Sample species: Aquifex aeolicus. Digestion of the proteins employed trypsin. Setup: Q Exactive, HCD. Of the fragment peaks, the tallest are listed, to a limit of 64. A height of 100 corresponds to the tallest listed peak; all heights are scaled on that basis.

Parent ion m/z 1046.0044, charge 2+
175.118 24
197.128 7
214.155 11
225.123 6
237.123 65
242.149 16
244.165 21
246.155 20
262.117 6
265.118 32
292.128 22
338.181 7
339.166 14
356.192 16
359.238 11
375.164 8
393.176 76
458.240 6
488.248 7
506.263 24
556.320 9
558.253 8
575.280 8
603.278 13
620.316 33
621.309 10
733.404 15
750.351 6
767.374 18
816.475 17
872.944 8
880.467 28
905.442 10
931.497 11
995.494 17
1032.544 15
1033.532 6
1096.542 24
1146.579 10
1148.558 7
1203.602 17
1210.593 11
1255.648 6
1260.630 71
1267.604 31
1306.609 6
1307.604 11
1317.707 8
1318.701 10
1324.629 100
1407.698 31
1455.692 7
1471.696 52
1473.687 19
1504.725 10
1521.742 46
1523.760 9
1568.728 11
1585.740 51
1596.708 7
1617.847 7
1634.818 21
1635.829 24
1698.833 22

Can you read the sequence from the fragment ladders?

Precursor m/z 1046.0044 at 2+ works out to 2089.994 Da neutral mass.

y series | from C-terminus | start H2O + H+ (19.018):
y1 175.118: +156.100 = R
y2 246.155: +71.037 = A
y3 359.238: +113.083 = L/I
y(n) 733.404: +374.166 = an open gap
y(n) 880.467: +147.063 = F
y(n) 995.494: +115.027 = D
y(n) 1096.542: +101.048 = T
y(n) 1210.593: +114.051 = N
y(n) 1267.604: +57.011 = G
y(n) 1324.629: +57.025 = G
y(n) 1698.833: +374.204 = an open gap
Intact peptide (MH+) less the final y ion: 392.17 = an open gap

b series, read from the N-terminus, starting from a proton (1.007):
b2 265.118: +264.111 = a mass that would fit T + Y
b3 393.176: +128.058 = Q
b4 506.263: +113.087 = L/I
b5 620.316: +114.053 = N
b6 767.374: +147.058 = F
b(n) 1471.696: +704.322 = an open gap
b(n) 1585.740: +114.044 = N

Across the two ladders, b 1471.696 to the complement of y 733.404: 113.09 = L/I
Across the two ladders, b 1585.740 to the complement of y 359.238: 147.03 = M(+15.99)

Partial sequence: [264.111 Da]QLNFGGNTDFLNM(+15.99)LAR. Each L may be isoleucine.

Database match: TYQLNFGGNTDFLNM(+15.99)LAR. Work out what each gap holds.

The gap of 264.111 is TY, calculated 264.111.
The peptide's calculated mass is 2089.989 Da.

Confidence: very high
Marked peaks:
- y1, 175.118
- internal QL-CO, 214.155
- a2, 237.123
- internal QL, 242.149
- y2, 246.155
- internal NF, 262.117
- b2, 265.118
- internal YQ, 292.128
- internal QLN, 356.192
- y3, 359.238
- b3-H2O, 375.164
- b3, 393.176
- b4-H2O, 488.248
- b4, 506.263
- y5-CH4SO, 556.320
- b5-NH3, 603.278
- b5, 620.316
- y6, 733.404
- b6-NH3, 750.351
- b6, 767.374
- y7-CH4SO, 816.475
- y7, 880.467
- y16-NH3 2+, 905.442
- y8-CH4SO, 931.497
- y8, 995.494
- y9-CH4SO, 1032.544
- y9, 1096.542
- y11-CH4SO, 1203.602
- y10, 1210.593
- y12-CH4SO, 1260.630
- y11, 1267.604
- y12-H2O, 1306.609
- y12-NH3, 1307.604
- y12, 1324.629
- y13-CH4SO, 1407.698
- b13, 1471.696
- y14-CH4SO, 1521.742
- b14-NH3, 1568.728
- b14, 1585.740
- y15-CH4SO, 1634.818
- y15-CH4SO isotope, 1635.829
- y15, 1698.833